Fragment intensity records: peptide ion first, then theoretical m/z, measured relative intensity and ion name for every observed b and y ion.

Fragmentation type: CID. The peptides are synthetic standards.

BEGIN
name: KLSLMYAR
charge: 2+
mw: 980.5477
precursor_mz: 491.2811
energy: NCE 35
peak_mz  Relative intensity  label
175.119  27  y1
242.186  73  b2
246.156  18  y2
270.634  3  y4++
287.175  1  b5++
327.176  3  y5++
329.218  18  b3
368.707  1  b6++
370.692  2  y6++
409.219  105  y3
427.234  11  y7++
442.302  32  b4
540.260  189  y4
573.343  25  b5
653.344  148  y5
736.406  14  b6
740.376  1000  y6
807.443  24  b7
853.460  636  y7
END

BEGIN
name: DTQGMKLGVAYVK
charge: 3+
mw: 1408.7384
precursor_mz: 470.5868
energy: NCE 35
peak_mz  Relative intensity  label
147.113  26  y1
205.126  7  y3++
217.082  182  b2
240.644  23  y4++
246.181  18  y2
290.179  47  y5++
318.689  42  y6++
331.152  15  b6++
345.140  60  b3
375.231  65  y7++
387.694  87  b7++
402.162  52  b4
409.245  97  y3
416.205  68  b8++
439.279  138  y8++
465.739  25  b9++
480.282  233  y4
501.258  45  b10++
504.799  54  y9++
533.202  861  b5
533.310  861  y10++
579.350  83  y5
582.790  44  b11++
597.339  1000  y11++
632.324  37  b12++
636.372  187  y6
647.863  48  y12++
661.297  72  b6
749.456  29  y7
774.381  28  b7
831.403  16  b8
877.551  2  y8
930.471  9  b9
1008.591  1  y9
1164.572  1  b11
END

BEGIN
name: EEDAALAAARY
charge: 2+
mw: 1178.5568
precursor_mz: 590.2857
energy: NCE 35
peak_mz  Relative intensity  label
182.081  53  y1
259.092  26  b2
276.150  1  y5++
338.182  207  y2
368.211  2  y7++
374.119  16  b3
403.730  2  y8++
409.219  430  y3
445.157  31  b4
461.243  4  y9++
480.257  924  y4
499.749  1000  b10++
516.194  143  b5
551.294  896  y5
629.278  216  b6
664.378  545  y6
700.315  221  b7
735.415  215  y7
771.352  166  b8
806.452  36  y8
842.389  107  b9
921.479  99  y9
998.490  204  b10
1050.521  1  y10
END

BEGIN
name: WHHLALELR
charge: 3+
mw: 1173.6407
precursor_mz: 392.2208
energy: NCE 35
peak_mz  Relative intensity  label
144.605  2  y2++
175.119  48  y1
209.126  6  y3++
231.106  21  b3++
265.668  216  y4++
287.648  66  b4++
288.203  549  y2
301.187  175  y5++
323.166  500  b5++
324.146  300  b2
357.729  158  y6++
379.708  211  b6++
417.246  558  y3
426.259  102  y7++
444.230  513  b7++
461.204  238  b3
494.788  441  y8++
500.772  10  b8++
530.330  1000  y4
574.288  52  b4
601.367  257  y5
645.326  103  b5
714.451  35  y6
758.410  10  b6
851.510  3  y7
887.452  1  b7
END

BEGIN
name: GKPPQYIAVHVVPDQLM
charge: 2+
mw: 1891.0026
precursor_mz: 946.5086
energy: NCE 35
peak_mz  Relative intensity  label
283.176  2  b3
380.229  4  b4
391.201  21  y3
428.240  7  b8++
506.228  12  y4
508.288  12  b5
519.276  3  y9++
546.303  6  b10++
603.281  484  y5
645.372  32  b12++
671.351  21  b6
693.898  8  b13++
702.349  156  y6
751.412  31  b14++
784.435  48  b7
801.417  22  y7
805.424  1  y14++
815.441  122  b15++
853.950  1000  y15++
855.472  58  b8
871.983  339  b16++
917.998  148  y16++
938.476  61  y8
954.541  45  b9
1037.545  41  y9
1091.600  51  b10
1108.582  55  y10
1190.668  183  b11
1221.666  22  y11
1289.736  759  b12
1384.729  22  y12
1386.789  8  b13
1501.816  48  b14
1512.788  6  y13
1609.841  20  y14
1629.875  1  b15
1706.893  13  y15
END

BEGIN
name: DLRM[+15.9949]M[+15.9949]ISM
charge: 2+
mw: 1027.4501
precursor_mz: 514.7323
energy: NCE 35
peak_mz  Relative intensity  label
150.058  56  y1
229.118  149  b2
237.090  401  y2
340.149  36  b5++
350.174  59  y3
385.219  87  b3
396.691  236  b6++
400.677  34  y6++
440.207  1000  b7++
497.210  409  y4
532.255  28  b4
644.245  47  y5
679.290  114  b5
792.374  862  b6
800.346  103  y6
879.406  337  b7
913.430  4  y7
END

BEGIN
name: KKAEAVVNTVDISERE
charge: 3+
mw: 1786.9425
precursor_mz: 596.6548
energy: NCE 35
peak_mz  Relative intensity  label
217.106  22  y3++
229.142  13  b4++
257.197  15  b2
304.162  35  y2
314.195  24  b6++
317.164  22  y5++
328.234  21  b3
363.729  47  b7++
420.751  62  b8++
424.211  24  y7++
433.204  105  y3
457.277  49  b4
471.274  134  b9++
474.735  37  y8++
520.236  831  y4
520.809  831  b10++
528.314  85  b5
531.757  35  y9++
578.322  627  b11++
581.291  161  y10++
627.382  121  b6
633.320  213  y5
634.864  288  b12++
666.344  6  y12++
678.380  174  b13++
726.451  123  b7
730.865  47  y13++
742.901  55  b14++
748.347  1000  y6
766.384  50  y14++
820.952  459  b15++
830.431  182  y15++
840.494  65  b8
847.416  164  y7
941.541  62  b9
948.463  75  y8
1040.610  9  b10
1062.506  46  y9
1331.680  4  y12
END

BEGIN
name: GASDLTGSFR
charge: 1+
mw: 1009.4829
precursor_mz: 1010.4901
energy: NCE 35
peak_mz  Relative intensity  label
322.187  12  y2
331.125  2  b4
409.219  13  y3
444.209  10  b5
466.241  22  y4
545.257  8  b6
567.289  29  y5
602.278  7  b7
680.373  1000  y6
689.310  14  b8
795.400  33  y7
836.378  13  b9
882.432  16  y8
953.469  3  y9
END